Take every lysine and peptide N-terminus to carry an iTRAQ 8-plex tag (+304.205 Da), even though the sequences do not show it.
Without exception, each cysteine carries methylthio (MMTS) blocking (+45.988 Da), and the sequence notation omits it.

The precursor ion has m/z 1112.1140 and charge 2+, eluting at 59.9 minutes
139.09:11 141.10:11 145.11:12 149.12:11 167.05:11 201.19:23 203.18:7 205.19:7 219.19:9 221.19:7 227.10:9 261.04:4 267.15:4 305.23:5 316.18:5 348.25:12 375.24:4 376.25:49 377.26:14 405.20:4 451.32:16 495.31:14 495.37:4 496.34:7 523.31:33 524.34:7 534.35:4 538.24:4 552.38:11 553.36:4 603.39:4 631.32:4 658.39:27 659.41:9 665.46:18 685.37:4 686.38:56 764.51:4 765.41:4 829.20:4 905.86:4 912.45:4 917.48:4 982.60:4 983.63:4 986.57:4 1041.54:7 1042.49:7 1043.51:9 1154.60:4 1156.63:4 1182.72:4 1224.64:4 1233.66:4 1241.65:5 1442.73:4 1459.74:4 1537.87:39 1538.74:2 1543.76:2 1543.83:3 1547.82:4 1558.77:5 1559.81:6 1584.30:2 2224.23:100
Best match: AFYPEEISSMVLTK
Probability correct: 99%
PTMs: only the fixed ones
Elemental formula: C88[13C]14H163N21[15N]2O29S
Calculated mass: 2222.2118 Da
Error: +0.7 ppm
Observed mass: 2222.213 Da
Stretches of unproven order: P4-E6, S9-M10, L12-T13
Explained peaks: 227.10 internal PE; 348.25 a1; 376.25 b1; 451.32 y1; 523.31 b2; 534.35 y2-H2O; 658.39 a3; 665.46 y3; 686.38 b3; 764.51 y4; 765.41 b4-H2O; 982.60 y6; 1041.54 b6; 1154.60 b7; 1182.72 y8; 1241.65 b8; 1537.87 y11; 1558.77 b11

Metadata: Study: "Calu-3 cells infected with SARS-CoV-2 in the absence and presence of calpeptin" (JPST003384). This one is from Homo sapiens. The enzyme used for digestion was trypsin. Acquired on TripleTOF 5600.